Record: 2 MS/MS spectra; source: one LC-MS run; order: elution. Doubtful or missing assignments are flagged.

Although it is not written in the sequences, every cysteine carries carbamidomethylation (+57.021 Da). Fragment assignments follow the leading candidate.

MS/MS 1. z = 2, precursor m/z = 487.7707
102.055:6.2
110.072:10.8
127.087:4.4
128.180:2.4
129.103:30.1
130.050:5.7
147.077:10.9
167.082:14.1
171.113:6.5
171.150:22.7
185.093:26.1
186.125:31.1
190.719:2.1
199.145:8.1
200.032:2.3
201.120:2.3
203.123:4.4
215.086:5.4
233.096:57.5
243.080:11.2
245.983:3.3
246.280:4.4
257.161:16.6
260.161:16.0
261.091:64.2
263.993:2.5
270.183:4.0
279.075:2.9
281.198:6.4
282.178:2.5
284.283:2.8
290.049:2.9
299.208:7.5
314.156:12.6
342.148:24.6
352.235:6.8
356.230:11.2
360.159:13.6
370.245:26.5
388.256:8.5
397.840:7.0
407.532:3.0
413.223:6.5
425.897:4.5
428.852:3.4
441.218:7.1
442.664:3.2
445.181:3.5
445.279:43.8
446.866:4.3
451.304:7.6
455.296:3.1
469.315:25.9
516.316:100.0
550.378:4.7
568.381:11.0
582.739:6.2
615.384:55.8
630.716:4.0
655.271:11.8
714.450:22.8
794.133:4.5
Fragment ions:
m/z 147.077: y1 +Q
m/z 260.161: y2 +L
m/z 388.256: y3 +K
m/z 445.279: y4 +G
m/z 516.316: y5 +A
m/z 615.384: y6 +V
m/z 714.450: y7 +V
m/z 261.091: b2 +EM
m/z 360.159: b3 +V
m/z 130.050: y1-NH3
m/z 370.245: y3-H2O
m/z 243.080: b2-H2O
m/z 342.148: b3-H2O
m/z 441.218: b4-H2O
m/z 102.055: a1
m/z 233.096: a2
m/z 171.113: int(VA)
m/z 171.150: int(VV-CO)
m/z 186.125: int(GK)
m/z 199.145: int(VV)
m/z 257.161: int(AGK)
m/z 270.183: int(VVA)
m/z 299.208: int(GKL)
m/z 356.230: int(VAGK)
Potential peptides:
  EMVVAGKLQ (near certain)
Calculated mass: 973.5267 Da; Backbone bonds with an ion: 7 of 8; Measured neutral mass: 973.527 Da

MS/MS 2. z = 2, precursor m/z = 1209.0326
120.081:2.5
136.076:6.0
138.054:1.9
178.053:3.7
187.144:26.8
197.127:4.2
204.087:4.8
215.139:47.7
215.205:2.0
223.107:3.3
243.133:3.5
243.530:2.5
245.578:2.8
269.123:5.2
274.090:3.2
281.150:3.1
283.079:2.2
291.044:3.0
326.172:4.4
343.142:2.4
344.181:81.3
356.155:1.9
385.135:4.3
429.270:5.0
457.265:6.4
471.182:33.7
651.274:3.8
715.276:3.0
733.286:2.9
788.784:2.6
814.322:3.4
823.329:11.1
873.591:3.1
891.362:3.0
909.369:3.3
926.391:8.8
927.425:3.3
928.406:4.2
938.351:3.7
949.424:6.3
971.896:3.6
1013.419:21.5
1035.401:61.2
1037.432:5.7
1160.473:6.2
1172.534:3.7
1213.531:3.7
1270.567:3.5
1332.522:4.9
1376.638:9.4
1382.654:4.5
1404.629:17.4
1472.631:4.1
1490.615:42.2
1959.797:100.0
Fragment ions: -
Potential peptides: no peptide assigned
Measured neutral mass: 2416.051 Da

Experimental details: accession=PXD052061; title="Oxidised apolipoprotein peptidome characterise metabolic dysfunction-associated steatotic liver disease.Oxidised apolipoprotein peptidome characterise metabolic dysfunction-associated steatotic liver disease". The sample was taken from Homo sapiens. Sample conditions: material: serum. The peptides went into the measurement without being digested by a protease. Instrument = Q Exactive.